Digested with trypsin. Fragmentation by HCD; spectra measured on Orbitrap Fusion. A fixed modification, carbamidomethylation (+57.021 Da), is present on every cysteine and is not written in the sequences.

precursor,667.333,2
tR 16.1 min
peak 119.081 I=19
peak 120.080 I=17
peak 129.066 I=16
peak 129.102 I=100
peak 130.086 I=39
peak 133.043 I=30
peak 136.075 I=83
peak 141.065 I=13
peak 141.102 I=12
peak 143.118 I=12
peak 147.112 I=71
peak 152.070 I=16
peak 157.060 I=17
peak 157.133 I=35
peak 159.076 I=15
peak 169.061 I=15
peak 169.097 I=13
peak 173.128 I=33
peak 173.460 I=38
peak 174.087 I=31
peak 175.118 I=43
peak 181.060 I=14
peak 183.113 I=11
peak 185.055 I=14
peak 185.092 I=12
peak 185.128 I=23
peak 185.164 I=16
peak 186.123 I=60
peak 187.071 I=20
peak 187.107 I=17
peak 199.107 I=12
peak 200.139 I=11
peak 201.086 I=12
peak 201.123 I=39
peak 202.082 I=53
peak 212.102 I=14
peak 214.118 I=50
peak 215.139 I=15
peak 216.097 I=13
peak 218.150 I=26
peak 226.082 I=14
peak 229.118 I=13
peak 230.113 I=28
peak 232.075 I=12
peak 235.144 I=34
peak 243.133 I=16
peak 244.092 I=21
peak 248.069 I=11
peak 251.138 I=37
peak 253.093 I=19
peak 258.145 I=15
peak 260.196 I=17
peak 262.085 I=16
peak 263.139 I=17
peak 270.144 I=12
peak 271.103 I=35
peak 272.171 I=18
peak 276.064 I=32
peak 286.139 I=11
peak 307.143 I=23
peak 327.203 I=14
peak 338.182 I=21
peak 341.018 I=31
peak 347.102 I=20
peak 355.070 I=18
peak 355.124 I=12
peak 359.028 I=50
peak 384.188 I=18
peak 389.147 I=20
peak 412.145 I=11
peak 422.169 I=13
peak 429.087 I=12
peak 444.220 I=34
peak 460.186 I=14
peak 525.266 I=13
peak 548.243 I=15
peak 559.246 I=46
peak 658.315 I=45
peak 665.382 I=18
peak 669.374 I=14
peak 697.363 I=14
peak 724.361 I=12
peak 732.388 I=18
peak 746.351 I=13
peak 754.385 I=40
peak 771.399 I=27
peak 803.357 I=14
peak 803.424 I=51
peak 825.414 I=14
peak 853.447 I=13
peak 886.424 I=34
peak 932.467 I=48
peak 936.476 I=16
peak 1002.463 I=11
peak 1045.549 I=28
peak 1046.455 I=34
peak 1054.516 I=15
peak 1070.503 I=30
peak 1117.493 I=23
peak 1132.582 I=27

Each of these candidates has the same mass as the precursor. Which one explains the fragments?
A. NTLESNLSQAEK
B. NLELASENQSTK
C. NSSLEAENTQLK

NSSLEAENTQLK, listed as C. Matched ions (b and y): 3 for A, 1 for B and 8 for C.

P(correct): 99%
Annotated peaks:
* 129.102 = y1-H2O
* 130.086 = y1-NH3
* 147.112 = y1
* 174.087 = a2
* 185.055 = b2-NH3
* 202.082 = b2
* 260.196 = y2
* 271.103 = b3-H2O
* 384.188 = b4-H2O
* 732.388 = y6
* 803.424 = y7
* 932.467 = y8
* 1045.549 = y9
* 1132.582 = y10